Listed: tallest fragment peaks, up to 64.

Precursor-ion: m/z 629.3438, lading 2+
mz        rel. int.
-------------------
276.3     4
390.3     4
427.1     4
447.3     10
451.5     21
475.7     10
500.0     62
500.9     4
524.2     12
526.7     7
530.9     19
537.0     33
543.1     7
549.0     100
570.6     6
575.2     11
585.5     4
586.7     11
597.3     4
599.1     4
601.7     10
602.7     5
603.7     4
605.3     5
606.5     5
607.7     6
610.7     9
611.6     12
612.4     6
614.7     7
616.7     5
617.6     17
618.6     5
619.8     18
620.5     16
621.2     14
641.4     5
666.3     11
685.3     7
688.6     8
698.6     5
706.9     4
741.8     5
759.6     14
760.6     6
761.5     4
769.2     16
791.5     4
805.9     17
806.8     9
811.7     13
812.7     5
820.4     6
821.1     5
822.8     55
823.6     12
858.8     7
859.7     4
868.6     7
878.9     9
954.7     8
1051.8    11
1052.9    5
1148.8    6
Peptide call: SALQVAAGIGDQK
Match confidence: very likely, 90%
Lower-ranked matches: none
Elemental formula: C53H92N16O19; Cleavages seen: 7 of 12; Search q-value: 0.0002; Source protein: COP9 signalosome complex subunit 4 (COP8-1, D8QT86); Location: 6-18; Organism: Selaginella moellendorffii; Observed mass: 1256.673 Da; Order not fixed by the main ion series: S1-Q4, D11-K13
Matched peaks:
m/z 390.3: y3
m/z 447.3: y4
m/z 570.6: b6
m/z 617.6: y6
m/z 618.6: y6 iso1
m/z 620.5: p-18(2+)
m/z 641.4: b7
m/z 688.6: y7
m/z 698.6: b8
m/z 759.6: y8
m/z 760.6: y8 iso1
m/z 811.7: b9
m/z 812.7: b9 iso1
m/z 858.8: y9
m/z 859.7: y9 iso1
m/z 868.6: b10

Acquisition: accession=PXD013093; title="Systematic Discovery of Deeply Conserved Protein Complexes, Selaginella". The biological material was derived from Selaginella moellendorffii. Proteolysis was carried out with trypsin. The mass spectrometer used for acquisition was Orbitrap Fusion Lumos. Expect fragment mass errors of up to 0.5 m/z.